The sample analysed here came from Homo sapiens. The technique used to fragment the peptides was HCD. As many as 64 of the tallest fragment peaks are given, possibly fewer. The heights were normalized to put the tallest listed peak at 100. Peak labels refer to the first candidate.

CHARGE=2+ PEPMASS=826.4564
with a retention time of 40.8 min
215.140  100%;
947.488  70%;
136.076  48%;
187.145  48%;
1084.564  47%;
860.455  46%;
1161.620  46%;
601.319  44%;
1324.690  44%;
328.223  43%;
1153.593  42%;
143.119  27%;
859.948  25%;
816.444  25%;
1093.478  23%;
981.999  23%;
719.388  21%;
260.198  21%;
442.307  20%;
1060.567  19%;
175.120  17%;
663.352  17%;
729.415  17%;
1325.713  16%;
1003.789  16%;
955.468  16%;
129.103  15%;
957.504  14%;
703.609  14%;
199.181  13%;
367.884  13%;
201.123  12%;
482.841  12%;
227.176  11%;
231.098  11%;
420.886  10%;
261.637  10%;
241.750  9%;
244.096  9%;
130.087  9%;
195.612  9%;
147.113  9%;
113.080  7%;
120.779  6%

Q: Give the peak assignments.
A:
* 147.113 = y1
* 260.198 = y2
* 601.319 = y5
* 729.415 = y6
* 816.444 = y7
* 947.488 = y8
* 1060.567 = y9
* 1161.620 = y10
* 1324.690 = y11
* 719.388 = y12++
* 215.140 = b2
* 328.223 = b3
* 129.103 = y1-H2O
* 130.087 = y1-NH3
* 187.145 = a2
* 199.181 = int. LL-CO
* 227.176 = int. LL
* 136.076 = Imm-Y

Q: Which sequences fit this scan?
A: TLLYTIMSKPEDLK
Certainty: near certain

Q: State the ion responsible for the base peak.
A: The ion b2 accounts for m/z 215.140: the first 2 residues (TL), charge 1+.

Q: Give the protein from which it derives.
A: Interferon alpha/beta receptor 2 (IFNAR2, P48551), residues 67 to 80.